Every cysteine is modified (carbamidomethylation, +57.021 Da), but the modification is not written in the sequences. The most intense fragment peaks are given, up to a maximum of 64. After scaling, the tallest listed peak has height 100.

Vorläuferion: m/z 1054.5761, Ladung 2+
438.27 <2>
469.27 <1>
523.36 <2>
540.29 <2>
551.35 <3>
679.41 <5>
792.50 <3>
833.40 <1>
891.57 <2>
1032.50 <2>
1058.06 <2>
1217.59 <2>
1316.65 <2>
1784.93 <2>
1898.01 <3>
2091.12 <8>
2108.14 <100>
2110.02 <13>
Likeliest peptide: PLINLQLVNASLYEHVER
Conf.: 99%
Formula: C95H154N26O28
Mass error: -2.3 ppm
Bonds covered: 9 of 17
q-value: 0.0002
Protein match: Pleckstrin homology domain-containing family M member 1 (Plekhm1, Q7TSI1)
Protein positions: 915-932
Species: Mus musculus
Order not shown by the fragments: P1-L2, N9-A10, S11-E14, H15-R18
Fragment annotation: 438.27 b4, 523.36 a5, 540.29 y4, 551.35 b5, 679.41 b6, 792.50 b7, 891.57 b8, 1032.50 y8, 1217.59 y10, 1316.65 y11, 1784.93 y15, 1898.01 y16, 2108.14 p

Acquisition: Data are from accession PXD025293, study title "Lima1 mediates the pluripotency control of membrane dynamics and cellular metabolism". Taxon: Mus musculus. Sample details: treatment: proximity-dependent biotinylation of Lima1 interactors; extract: anti-biotin antibody enrichment of biotinylated peptides. Enzymatic digestion was performed using trypsin. The data come from timsTOF Pro. Processing: isotope clusters collapsed and converted to charge 1; other peaks left as measured.